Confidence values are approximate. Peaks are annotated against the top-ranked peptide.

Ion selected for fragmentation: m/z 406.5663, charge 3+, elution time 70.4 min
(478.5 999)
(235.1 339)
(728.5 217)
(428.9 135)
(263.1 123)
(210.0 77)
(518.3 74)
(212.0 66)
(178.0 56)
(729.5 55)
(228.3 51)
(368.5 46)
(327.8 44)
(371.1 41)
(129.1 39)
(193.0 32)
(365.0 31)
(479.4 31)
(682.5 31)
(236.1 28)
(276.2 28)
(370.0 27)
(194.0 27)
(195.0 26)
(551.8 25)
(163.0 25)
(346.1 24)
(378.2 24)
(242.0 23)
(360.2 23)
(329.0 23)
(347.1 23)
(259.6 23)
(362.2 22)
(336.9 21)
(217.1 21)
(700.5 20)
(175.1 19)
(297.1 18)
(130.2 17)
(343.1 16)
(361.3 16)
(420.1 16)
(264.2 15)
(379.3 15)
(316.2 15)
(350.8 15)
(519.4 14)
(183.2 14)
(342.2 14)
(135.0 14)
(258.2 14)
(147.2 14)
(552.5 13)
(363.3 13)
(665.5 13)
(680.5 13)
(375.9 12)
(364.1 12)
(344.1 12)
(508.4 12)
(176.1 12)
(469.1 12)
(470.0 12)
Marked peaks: 129.1 -> y_1-H2O+, 235.1 -> a_2+, 263.1 -> b_2+, 276.2 -> y_2+, 362.2 -> b_3+, 365.0 -> y_6++, 428.9 -> y_7++, 478.5 -> y_8++, 518.3 -> y_4+, 519.4 -> y_4+ 13C, 700.5 -> b_6+, 728.5 -> y_6+, 729.5 -> y_6+ 13C
Top hit: DFVKPLLEEK [very strong, 99%]
Calculated monoisotopic mass: 1216.6703 Da
Precursor mass error: +5.5 ppm
Share of listed intensity explained: 63%
Backbone bonds with an ion: 5 of 9
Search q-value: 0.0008
Residues the ladder does not order: D1-F2, P5-L6, L7-E8, E9-K10

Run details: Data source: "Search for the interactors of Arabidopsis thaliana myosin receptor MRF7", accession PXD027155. Taxonomy: Arabidopsis thaliana. Recorded for this sample: strain: Col-0; material: whole seedlings; genotype: overexpression of GFP-ΔMRF7 (lacking DUF593); treatment: GFP-Trap pull-down; time: 2 weeks; medium: half-strength MS agar; extract: GFP-Trap co-immunoprecipitate, in-gel trypsin digest. Enzyme: trypsin. Acquisition details: instrument LTQ Orbitrap Velos, fragmentation CID. The fragment scans are low resolution (about ±0.5 m/z).